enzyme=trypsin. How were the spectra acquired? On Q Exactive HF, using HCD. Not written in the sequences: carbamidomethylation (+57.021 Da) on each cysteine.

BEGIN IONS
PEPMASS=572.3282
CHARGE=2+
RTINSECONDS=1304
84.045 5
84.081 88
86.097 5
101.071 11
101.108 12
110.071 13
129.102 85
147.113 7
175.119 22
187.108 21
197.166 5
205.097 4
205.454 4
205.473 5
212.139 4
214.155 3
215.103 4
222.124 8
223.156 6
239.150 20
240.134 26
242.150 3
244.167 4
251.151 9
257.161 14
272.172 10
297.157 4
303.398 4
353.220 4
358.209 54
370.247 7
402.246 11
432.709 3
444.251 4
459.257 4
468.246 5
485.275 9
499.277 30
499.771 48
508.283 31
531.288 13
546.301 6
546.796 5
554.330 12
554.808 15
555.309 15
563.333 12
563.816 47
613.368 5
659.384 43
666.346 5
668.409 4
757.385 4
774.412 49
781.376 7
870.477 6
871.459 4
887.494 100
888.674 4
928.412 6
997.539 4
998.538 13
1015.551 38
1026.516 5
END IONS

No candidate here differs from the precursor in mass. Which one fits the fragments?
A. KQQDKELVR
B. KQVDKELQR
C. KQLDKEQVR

C, KQLDKEQVR.

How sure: 99%
Peak identities:
84.045,imm. E-H2O
84.081,imm. K-NH3
86.097,imm. L/I
101.071,imm. Q
101.108,a1
175.119,y1
214.155,int(QL-CO)
239.150,b2-H2O
240.134,b2-NH3
242.150,int(QL)
257.161,b2
353.220,b3-NH3
370.247,b3
402.246,y3
444.251,y7++
468.246,b4-NH3
485.275,b4
499.277,y8-H2O++
499.771,y8-NH3++
508.283,y8++
531.288,y4
563.816,p-NH3++
613.368,b5
659.384,y5
757.385,y6-NH3
774.412,y6
870.477,b7
887.494,y7
997.539,y8-H2O
1015.551,y8